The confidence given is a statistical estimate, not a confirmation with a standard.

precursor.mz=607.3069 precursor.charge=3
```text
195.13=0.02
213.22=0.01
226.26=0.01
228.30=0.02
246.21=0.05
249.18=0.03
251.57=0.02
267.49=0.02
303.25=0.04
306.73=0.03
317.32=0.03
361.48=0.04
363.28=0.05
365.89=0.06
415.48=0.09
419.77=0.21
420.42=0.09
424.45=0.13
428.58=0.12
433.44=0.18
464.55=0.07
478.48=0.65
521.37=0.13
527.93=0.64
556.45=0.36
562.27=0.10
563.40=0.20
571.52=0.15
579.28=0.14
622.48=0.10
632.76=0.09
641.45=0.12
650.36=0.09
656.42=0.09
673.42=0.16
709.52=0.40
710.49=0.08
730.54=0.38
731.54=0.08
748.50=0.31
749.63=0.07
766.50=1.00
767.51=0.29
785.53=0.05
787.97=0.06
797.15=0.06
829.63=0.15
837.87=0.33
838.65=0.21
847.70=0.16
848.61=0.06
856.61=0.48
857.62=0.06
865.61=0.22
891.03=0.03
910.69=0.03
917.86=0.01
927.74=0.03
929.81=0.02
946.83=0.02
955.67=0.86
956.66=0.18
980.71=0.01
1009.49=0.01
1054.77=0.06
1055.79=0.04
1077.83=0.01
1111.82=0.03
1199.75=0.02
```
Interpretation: (+26)-M(ox)LHFLTAVVGSTC(cam)DVK (fairly confident)
Modified residues: an acetaldehyde adduct on the N-terminus, oxidation on M1 and carbamidomethylation on C13
Calculated monoisotopic mass: 1818.9008 Da
Cleavages seen: 12 of 15
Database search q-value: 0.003
Measured neutral mass: 1818.899 Da
Order not shown by the fragments: M1-H3, L5-T6
Peak labels:
766.50,y7
955.67,b8
478.48,b8++
527.93,b9++
856.61,b7
709.52,y6
730.54,b13++
556.45,b10++
837.87,b15++
748.50,y7-H2O
767.51,y7 iso1
865.61,y8
433.44,y8++
956.66,b8 iso1
571.52,b4
521.37,y4
424.45,b3
641.45,b12-H2O++
622.48,y5
650.36,b12++
710.49,y6 iso1
749.63,y7-H2O iso1
1054.77,b9
857.62,b7 iso1
787.97,b14++
246.21,y2
785.53,b6
1055.79,b9 iso1
361.48,y3
1111.82,b10

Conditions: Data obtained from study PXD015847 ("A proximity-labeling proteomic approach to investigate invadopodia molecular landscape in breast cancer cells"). The sample derives from Homo sapiens. Conditions of this sample: strain: MDA-MB-231; material: cells; extract: avidin pulldown of biotinylated proteins. The sample was digested using trypsin. Mass spectrometer: LTQ Orbitrap Velos. Fragments were measured at unit resolution, so match them within 0.5 m/z.